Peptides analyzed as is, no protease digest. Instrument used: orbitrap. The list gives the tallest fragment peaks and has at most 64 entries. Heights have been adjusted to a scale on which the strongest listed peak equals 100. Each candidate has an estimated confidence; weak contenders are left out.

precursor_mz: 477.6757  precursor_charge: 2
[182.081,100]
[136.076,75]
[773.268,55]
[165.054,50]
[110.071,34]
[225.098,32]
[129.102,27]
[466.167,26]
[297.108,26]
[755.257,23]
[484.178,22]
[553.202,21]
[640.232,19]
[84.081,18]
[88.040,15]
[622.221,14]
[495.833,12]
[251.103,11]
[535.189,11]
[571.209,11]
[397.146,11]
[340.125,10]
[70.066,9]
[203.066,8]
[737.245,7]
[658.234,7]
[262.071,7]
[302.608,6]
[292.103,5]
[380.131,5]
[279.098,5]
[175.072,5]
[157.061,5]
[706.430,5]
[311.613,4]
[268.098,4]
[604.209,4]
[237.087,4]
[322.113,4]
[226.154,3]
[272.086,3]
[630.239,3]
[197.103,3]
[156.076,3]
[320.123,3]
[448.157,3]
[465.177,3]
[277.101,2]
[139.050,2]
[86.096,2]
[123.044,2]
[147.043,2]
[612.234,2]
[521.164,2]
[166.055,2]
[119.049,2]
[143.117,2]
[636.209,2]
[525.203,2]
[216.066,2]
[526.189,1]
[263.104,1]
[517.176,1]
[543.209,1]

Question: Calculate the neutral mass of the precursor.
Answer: The m/z less the proton mass (1.00728), all multiplied by 2, is 953.337 Da.

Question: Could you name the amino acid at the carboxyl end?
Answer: It is tyrosine (Y).

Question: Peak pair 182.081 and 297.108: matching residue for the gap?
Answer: Subtraction gives 115.027, which matches the residue mass of aspartate (D) (115.027).

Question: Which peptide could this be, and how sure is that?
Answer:
1) HSDGSSSDY (99%)

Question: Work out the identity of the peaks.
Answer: 182.081 -> y1, 297.108 -> y2, 225.098 -> b2, 340.125 -> b3, 397.146 -> b4, 484.178 -> b5, 571.209 -> b6, 773.268 -> b8, 279.098 -> y2-H2O, 322.113 -> b3-H2O, 466.167 -> b5-H2O, 553.202 -> b6-H2O, 277.101 -> b6-H2O²⁺, 640.232 -> b7-H2O, 755.257 -> b8-H2O, 197.103 -> a2, 157.061 -> internal SS-H2O, 175.072 -> internal SS, 203.066 -> internal SD, 88.040 -> Imm-D, 110.071 -> Imm-H, 136.076 -> Imm-Y

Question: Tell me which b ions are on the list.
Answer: b2, b3, b4, b5, b6 and b8.